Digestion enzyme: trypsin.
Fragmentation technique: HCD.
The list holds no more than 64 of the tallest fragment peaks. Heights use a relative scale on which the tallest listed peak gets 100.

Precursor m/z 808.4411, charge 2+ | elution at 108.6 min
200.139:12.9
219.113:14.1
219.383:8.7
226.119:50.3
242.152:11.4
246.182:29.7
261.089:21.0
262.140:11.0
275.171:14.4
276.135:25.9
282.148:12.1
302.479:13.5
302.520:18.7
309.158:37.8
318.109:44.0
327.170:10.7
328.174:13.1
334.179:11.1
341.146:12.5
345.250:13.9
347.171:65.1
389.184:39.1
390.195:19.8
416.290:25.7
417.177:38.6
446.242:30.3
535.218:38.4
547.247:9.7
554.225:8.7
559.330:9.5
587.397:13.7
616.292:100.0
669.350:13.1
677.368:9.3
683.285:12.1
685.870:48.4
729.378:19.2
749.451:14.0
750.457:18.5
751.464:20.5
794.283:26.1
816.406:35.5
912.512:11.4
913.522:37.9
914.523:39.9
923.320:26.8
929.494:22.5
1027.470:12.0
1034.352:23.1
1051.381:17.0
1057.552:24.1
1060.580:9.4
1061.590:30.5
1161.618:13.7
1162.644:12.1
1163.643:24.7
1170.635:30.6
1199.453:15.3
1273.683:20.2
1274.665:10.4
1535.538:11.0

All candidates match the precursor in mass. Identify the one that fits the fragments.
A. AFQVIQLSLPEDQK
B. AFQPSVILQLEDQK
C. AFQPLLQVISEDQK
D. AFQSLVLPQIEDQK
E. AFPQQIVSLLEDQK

AFQVIQLSLPEDQK, labeled A. Totals of matched b and y ions: 12 for A, 4 for B, 4 for C, 4 for D and 3 for E.

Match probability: 99%
Ion assignments: b2 219.113; y2 275.171; b3 347.171; y3 390.195; b4 446.242; b5 559.330; y5 616.292; y6 729.378; y7 816.406; y8 929.494; y9 1057.552; y10 1170.635